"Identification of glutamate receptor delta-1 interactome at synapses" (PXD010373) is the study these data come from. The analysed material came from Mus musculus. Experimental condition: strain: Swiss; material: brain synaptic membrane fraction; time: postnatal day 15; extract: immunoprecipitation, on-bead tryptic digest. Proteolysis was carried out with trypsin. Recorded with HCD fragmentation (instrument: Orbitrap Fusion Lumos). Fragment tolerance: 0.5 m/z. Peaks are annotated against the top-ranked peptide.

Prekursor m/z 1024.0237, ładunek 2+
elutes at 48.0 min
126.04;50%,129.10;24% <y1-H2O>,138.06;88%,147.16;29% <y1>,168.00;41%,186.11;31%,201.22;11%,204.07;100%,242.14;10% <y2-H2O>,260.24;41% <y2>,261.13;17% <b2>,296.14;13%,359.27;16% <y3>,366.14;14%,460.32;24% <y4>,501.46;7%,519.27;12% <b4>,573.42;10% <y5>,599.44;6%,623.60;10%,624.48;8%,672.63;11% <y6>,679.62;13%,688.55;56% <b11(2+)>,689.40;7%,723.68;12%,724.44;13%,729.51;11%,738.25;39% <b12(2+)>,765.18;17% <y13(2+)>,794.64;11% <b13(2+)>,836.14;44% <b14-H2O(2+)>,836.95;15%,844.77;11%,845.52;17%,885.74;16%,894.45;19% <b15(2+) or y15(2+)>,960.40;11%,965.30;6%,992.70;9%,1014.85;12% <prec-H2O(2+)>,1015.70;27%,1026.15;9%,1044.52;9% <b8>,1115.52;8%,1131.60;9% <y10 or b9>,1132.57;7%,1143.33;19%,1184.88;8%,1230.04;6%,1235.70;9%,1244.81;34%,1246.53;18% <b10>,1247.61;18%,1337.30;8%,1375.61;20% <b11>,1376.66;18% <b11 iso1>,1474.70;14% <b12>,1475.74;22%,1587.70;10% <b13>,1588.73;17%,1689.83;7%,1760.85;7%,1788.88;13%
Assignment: MEEEIRQQSDEVLTVIK
Conf.: 99%
Modifications: none
Molecular formula: C86H147N23O32S
Calculated mass: 2046.0303 Da
Mass error: +1.2 ppm
Matched intensity: 40%
Backbone bonds with an ion: 10 of 16
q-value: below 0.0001